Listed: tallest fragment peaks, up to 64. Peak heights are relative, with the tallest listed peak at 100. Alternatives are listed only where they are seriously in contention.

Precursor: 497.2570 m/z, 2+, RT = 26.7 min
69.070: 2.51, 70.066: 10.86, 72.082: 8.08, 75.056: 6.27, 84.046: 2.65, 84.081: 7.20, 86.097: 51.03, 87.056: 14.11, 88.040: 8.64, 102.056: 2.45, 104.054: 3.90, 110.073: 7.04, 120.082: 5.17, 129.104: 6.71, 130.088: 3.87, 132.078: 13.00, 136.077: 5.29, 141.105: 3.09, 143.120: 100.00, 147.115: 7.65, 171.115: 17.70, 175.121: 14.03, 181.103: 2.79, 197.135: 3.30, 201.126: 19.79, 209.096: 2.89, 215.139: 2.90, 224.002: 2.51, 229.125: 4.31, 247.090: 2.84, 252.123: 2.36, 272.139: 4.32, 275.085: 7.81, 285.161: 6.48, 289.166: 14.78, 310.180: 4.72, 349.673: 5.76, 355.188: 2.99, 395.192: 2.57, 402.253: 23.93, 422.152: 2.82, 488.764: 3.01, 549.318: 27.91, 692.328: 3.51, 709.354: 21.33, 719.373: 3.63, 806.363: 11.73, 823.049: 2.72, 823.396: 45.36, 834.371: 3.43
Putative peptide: GINC(+57.02)FINR, 99%
Modifications: carbamidomethylation on C4; Precursor mass error: +13.3 ppm; Backbone bonds with an ion: 6 of 7; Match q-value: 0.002; Protein: T-complex protein 1 subunit beta (CCT2, P78371); Location: 286-293; Protein's organism: Homo sapiens; Measured neutral mass: 992.499 Da; Specificity: one end was not made by the enzyme
Annotation:
69.070: 2.51 <?>, 70.066: 10.86 <?>, 72.082: 8.08 <?>, 75.056: 6.27 <?>, 84.046: 2.65 <?>, 84.081: 7.20 <?>, 86.097: 51.03 <imm. L/I>, 87.056: 14.11 <imm. N>, 88.040: 8.64 <?>, 102.056: 2.45 <?>, 104.054: 3.90 <?>, 110.073: 7.04 <?>, 120.082: 5.17 <imm. F>, 129.104: 6.71 <?>, 130.088: 3.87 <?>, 132.078: 13.00 <?>, 136.077: 5.29 <?>, 141.105: 3.09 <?>, 143.120: 100.00 <a2>, 147.115: 7.65 <?>, 171.115: 17.70 <b2>, 175.121: 14.03 <y1>, 181.103: 2.79 <?>, 197.135: 3.30 <?>, 201.126: 19.79 <?>, 209.096: 2.89 <?>, 215.139: 2.90 <?>, 224.002: 2.51 <?>, 229.125: 4.31 <?>, 247.090: 2.84 <NC(+57.02)-CO internal>, 252.123: 2.36 <?>, 272.139: 4.32 <y2-NH3>, 275.085: 7.81 <NC(+57.02) internal>, 285.161: 6.48 <b3>, 289.166: 14.78 <y2>, 310.180: 4.72 <?>, 349.673: 5.76 <?>, 355.188: 2.99 <?>, 395.192: 2.57 <?>, 402.253: 23.93 <y3>, 422.152: 2.82 <NC(+57.02)F internal>, 488.764: 3.01 <?>, 549.318: 27.91 <y4>, 692.328: 3.51 <y5-NH3>, 709.354: 21.33 <y5>, 719.373: 3.63 <?>, 806.363: 11.73 <y6-NH3>, 823.049: 2.72 <?>, 823.396: 45.36 <y6>, 834.371: 3.43 <?>

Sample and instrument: Sample source (organism): Homo sapiens. Conditions of this sample: strain: HK-2; material: cells. Proteolysis: trypsin. Spectra were recorded on Q Exactive using HCD fragmentation.